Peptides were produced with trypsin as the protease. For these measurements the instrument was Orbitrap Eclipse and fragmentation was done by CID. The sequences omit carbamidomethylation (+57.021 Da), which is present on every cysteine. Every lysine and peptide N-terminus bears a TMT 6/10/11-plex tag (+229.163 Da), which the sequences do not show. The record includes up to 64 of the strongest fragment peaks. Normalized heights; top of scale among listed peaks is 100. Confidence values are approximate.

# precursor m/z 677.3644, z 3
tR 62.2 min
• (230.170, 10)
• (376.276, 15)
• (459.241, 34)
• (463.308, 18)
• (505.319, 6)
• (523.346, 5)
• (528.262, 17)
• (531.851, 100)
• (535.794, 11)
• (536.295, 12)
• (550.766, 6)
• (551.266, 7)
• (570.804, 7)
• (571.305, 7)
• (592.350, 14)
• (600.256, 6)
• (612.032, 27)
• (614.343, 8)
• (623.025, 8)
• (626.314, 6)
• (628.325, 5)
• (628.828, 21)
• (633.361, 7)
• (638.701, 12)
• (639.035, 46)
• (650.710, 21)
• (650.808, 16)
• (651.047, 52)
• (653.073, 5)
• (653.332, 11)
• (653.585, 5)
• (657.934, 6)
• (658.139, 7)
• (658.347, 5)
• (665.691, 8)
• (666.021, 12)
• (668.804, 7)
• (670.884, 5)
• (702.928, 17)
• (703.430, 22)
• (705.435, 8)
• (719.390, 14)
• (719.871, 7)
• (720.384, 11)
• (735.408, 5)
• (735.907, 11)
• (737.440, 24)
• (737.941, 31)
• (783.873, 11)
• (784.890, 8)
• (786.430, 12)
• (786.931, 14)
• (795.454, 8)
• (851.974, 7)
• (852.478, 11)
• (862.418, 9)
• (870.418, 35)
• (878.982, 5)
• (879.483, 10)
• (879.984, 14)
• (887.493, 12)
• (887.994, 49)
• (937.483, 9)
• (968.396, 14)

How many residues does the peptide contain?
The peptide is 11 residues long.

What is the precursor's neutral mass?
It is 2029.071 Da, since (m/z − 1.00728) × 3 gives that value.

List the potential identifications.
NDS[Phospho]INDKIESK (firm)

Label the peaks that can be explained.
y5++ 531.851
b6-H3PO4 870.418
b2 459.241
y9-H3PO4++ isotope 737.941
y9-H3PO4++ 737.440
y8++ isotope 703.430
y2 463.308
y8++ 702.928
b3-H3PO4 528.262
y1 376.276
y3 592.350
y9++ isotope 786.931
b6 968.396
y9++ 786.430
whole tag 230.170
b7-H3PO4++ 614.343
y4 705.435
b8++ 719.871
b9-H3PO4++ 735.408
b8-H3PO4++ 670.884

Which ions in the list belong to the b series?
b2, b6 and b8.

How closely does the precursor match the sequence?
Calculated m/z: 677.3640; error: +0.6 ppm.

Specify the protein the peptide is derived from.
Uncharacterized protein (PF3D7_1312800, Q8IEJ4), residues 1721 to 1731.

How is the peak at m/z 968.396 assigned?
m/z 968.396 is assigned as b6, that is, the first 6 residues (NDSIND), charge 1+.